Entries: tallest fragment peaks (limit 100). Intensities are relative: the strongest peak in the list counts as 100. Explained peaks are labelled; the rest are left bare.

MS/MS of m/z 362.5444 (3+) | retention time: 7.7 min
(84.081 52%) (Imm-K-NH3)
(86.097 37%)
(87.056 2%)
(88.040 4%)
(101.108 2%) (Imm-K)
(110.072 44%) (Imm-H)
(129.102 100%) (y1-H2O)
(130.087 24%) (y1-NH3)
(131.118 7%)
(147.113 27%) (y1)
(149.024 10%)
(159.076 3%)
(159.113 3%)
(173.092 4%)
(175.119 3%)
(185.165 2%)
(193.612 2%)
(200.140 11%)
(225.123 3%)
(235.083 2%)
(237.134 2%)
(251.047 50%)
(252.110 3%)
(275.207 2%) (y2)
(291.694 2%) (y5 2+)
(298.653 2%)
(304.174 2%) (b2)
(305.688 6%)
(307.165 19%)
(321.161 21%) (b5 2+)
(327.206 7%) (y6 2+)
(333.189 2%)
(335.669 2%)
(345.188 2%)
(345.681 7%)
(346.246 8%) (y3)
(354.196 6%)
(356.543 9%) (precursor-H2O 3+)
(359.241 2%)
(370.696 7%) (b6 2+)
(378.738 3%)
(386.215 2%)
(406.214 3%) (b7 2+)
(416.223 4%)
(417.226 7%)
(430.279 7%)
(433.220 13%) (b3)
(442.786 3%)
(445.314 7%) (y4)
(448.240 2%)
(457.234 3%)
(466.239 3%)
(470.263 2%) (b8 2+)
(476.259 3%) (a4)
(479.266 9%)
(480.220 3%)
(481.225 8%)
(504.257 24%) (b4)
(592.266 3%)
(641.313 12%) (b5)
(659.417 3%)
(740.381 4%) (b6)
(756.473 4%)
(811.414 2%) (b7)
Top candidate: RFEAHVAKK
Probability: 0.99
Calculated monoisotopic mass: 1084.6142 Da
Mass error: -2.6 ppm
Intensity explained: 59%
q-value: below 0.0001
Stretches of unproven order: R1-F2

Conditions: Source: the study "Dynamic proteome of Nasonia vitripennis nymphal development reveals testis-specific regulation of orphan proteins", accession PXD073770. Taxonomy: Nasonia vitripennis. For digestion, trypsin was used. Analysis was carried out on Q Exactive HF.